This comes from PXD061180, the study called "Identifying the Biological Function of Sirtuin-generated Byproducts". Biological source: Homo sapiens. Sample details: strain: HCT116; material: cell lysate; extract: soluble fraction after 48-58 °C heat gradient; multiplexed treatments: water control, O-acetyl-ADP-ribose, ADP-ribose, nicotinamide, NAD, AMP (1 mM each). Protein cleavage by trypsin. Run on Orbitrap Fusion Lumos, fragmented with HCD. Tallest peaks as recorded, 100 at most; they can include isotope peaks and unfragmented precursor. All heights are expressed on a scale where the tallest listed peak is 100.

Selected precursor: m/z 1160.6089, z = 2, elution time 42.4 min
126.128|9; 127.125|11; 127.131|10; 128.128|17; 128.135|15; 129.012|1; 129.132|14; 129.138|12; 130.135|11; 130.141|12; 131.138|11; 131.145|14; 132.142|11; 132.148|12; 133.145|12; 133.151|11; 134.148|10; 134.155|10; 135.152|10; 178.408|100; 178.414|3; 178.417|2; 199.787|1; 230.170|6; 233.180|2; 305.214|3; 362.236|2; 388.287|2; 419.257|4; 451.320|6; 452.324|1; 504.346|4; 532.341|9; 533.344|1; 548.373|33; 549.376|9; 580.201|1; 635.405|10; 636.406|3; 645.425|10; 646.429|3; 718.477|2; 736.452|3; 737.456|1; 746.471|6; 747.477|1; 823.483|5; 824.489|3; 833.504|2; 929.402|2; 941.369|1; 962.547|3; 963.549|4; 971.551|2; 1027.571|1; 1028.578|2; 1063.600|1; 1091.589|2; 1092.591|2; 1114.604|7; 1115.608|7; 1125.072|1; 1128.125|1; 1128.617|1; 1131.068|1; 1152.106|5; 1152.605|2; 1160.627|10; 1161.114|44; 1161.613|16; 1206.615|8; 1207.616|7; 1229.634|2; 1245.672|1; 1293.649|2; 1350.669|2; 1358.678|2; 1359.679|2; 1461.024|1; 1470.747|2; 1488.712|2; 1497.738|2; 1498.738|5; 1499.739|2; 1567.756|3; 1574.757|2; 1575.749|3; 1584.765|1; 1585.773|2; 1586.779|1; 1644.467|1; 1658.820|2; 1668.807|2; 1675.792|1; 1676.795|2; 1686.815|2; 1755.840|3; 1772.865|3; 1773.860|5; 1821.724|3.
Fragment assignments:
y1 451.32
y2 548.37
y3 635.41
y4 736.45
y5 823.48
y7 1027.57
y8 1114.60
y9 1229.63
y10 1358.68
y12 1574.76
y13 1675.79
b1 362.24
b2 419.26
b3 532.34
b4 645.43
b5 746.47
b6 833.50
b7 962.55
b8 1091.59
b9 1206.62
b10 1293.65
b11 1350.67
b12 1497.74
b13 1584.77
b15 1772.87
a3 504.35
a5 718.48
a8 1063.60
precursor-NH3(2+) 1152.11
intact tag 305.21
reporter 126.13
reporter 127.13
reporter 127.13
reporter 128.13
reporter 128.14
reporter 129.13
reporter 129.14
reporter 130.14
reporter 130.14
reporter 131.14
reporter 131.15
reporter 132.14
reporter 132.15
reporter 133.15
reporter 133.15
reporter 134.15
reporter 134.16
reporter 135.15
y1 M+1 452.32
b3 M+1 533.34
y2 M+1 549.38
y3 M+1 636.41
b4 M+1 646.43
y4 M+1 737.46
b5 M+1 747.48
y5 M+1 824.49
b8 M+1 1092.59
y8 M+1 1115.61
precursor-NH3(2+) M+1 1152.61
b9 M+1 1207.62
y10 M+1 1359.68
y12 M+1 1575.75
b13 M+1 1585.77
b13 M+2 1586.78
y13 M+1 1676.80
b15 M+1 1773.86
Rank 1: [+304.2071]-GGLLTSEEDSGFSTSPK[+304.2071]
Estimated confidence: 99%
PTMs: a TMTpro tag on the N-terminus and a TMTpro tag on K17 | Elemental formula: C88[13C]14H164N20[15N]4O36 | Precursor error: -2.5 ppm | Taxon: Homo sapiens